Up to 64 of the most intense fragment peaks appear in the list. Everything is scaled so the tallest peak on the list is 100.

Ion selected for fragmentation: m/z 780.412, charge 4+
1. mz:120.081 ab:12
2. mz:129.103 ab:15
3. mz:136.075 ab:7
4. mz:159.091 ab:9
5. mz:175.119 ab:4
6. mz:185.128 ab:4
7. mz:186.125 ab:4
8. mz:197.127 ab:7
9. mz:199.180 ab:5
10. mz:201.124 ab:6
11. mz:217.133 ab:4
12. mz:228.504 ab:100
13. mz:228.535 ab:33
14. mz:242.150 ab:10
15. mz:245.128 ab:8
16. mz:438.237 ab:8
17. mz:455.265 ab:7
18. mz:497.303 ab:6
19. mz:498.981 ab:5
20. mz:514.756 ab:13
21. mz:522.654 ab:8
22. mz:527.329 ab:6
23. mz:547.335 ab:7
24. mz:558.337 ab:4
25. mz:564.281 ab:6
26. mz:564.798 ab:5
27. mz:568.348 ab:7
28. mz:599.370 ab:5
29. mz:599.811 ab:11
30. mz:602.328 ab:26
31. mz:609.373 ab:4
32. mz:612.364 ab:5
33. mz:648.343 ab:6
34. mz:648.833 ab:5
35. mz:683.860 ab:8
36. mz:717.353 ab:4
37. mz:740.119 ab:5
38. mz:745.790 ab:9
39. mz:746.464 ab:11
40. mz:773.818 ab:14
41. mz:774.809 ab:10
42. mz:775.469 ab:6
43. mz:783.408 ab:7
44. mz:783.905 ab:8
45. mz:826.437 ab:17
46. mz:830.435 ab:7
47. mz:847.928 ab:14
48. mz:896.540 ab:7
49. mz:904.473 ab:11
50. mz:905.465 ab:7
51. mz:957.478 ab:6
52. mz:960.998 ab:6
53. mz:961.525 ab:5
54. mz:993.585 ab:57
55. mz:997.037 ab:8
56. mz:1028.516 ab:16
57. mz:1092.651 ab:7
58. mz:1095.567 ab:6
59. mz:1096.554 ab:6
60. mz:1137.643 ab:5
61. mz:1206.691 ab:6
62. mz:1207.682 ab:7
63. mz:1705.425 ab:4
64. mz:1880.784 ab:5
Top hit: KD(+57.02)LLPSDMAVALLEAQAGTGHIIDPATSAR, 35%; alternatively K(+57.02)DLLPSDMAVALLEAQAGTGHIIDPATSAR, 35%; alternatively (+57.02)-KDLLPSDMAVALLEAQAGTGHIIDPATSAR, 10%; alternatively KDLLPSD(+57.02)MAVALLEAQAGTGHIIDPATSAR, 5%; alternatively none of these, 15%
Source protein: Plectin (PLEC, Q15149)
Measured neutral mass: 3117.619 Da
Peak identities (best match): y1 = 175.119, int AVA = 242.150, b9++ = 514.756, b4 = 527.329, b11++ = 599.811, y6 = 602.328, y13++ = 648.343, y14++ = 683.860, y7 = 717.353, y16++ = 783.408, y16++ M+1 = 783.905, b7 = 826.437, y8 = 830.435, y17++ = 847.928, y18++ = 904.473, b8 = 957.478, y19++ = 960.998, b9 = 1028.516

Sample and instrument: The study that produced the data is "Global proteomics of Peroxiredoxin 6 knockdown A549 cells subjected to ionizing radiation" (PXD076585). The biological source of the sample is Homo sapiens. Sample details: strain: A549; material: cells. Proteins were proteolysed with trypsin. MS2 spectra: HCD, acquired on Orbitrap Exploris 480.